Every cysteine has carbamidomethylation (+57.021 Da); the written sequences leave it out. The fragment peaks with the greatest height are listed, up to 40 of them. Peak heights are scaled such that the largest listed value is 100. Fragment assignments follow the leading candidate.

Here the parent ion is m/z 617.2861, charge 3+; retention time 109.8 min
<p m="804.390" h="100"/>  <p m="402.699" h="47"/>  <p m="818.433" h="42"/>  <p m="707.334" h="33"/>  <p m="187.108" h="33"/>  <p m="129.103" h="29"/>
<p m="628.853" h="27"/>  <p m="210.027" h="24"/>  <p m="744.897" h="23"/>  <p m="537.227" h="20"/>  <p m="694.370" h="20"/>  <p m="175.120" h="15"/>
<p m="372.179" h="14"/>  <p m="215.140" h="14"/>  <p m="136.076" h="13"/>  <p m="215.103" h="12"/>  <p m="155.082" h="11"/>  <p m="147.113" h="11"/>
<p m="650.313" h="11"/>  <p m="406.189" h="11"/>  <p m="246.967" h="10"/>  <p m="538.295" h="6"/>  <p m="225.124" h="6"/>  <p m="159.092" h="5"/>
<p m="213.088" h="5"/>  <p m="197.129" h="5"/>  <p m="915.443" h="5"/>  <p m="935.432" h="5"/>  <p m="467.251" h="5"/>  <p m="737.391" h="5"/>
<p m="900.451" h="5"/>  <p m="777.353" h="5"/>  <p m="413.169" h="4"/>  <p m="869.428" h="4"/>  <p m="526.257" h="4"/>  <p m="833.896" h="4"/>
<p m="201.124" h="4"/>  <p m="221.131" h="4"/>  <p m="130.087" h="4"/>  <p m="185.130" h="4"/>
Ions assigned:
ion	m/z
y1 +R	175.120
y3 +AC	406.189
y4 +M	537.227
y5 +L	650.313
y6 +G	707.334
y7 +P	804.390
y7(2+)	402.699
y8 +M	935.432
b3 +EIE	372.179
b8	915.443
b2-H2O	225.124
b4-H2O	467.251
b5-H2O	538.295
a2	215.140
internal PG	155.082
internal IA	185.130
Assignment: EIEIAETEMPGLMACR, probability 99%
Elemental formula: C76H128N20O27S3
Monoisotopic mass: 1848.8420 Da
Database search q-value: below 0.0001

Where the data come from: Digestion protease: trypsin. Acquired on Q Exactive.